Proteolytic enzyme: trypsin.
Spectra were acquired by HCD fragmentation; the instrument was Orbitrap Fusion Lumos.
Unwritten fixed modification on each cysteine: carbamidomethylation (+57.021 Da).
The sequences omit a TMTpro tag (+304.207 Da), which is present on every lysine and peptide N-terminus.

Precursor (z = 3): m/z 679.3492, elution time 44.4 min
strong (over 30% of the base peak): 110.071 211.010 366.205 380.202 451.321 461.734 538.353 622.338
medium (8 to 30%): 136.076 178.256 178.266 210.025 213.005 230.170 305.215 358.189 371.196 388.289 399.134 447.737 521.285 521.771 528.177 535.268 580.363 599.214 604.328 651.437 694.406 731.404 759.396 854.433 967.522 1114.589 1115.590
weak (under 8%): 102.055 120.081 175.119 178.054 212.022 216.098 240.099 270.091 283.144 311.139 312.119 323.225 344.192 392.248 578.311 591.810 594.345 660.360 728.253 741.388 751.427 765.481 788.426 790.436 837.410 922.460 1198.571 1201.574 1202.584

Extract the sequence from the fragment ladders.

Precursor m/z 679.3492, charge 3+, neutral mass 2035.026 Da.

Here is the y series, read from the C-terminus and starting from water plus a proton (19.018):
y1 451.321: +432.303 = K(+304.21)
y2 580.363: +129.042 = E
y3 694.406: +114.043 = N
y4 854.433: +160.027 = C(+57.02)
y5 967.522: +113.089 = L/I
y6 1114.589: +147.067 = F
Mass difference, last y ion to MH+: 921.44 = residues left unassigned

b-ion ladder, read starting at the N-terminus, from a single proton (1.007):
b1 392.248: +391.241 = S with the terminal +304.21
b2 521.285: +129.037 = E
b3 622.338: +101.053 = T
b4 759.396: +137.058 = H
b5 922.460: +163.064 = Y

Peptide match SETHYFLCNEK; calc. mass 2035.033 Da. The ladders do not distinguish L from I.

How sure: 0.90
Ion assignments:
380.20 b4++
622.34 b3
451.32 y1
461.73 b5++
110.07 Imm-H
854.43 y4
759.40 b4
136.08 Imm-Y
535.27 b6++
694.41 y3
305.22 intact tag
371.20 b4-H2O++
967.52 y5
580.36 y2
521.29 b2
731.40 a4
1115.59 y6 M+1
604.33 b3-H2O
1114.59 y6
120.08 Imm-F
311.14 internal YF
591.81 b7++
837.41 y4-NH3
922.46 b5
283.14 internal YF-CO
102.06 Imm-E
392.25 b1
594.35 a3
741.39 b4-H2O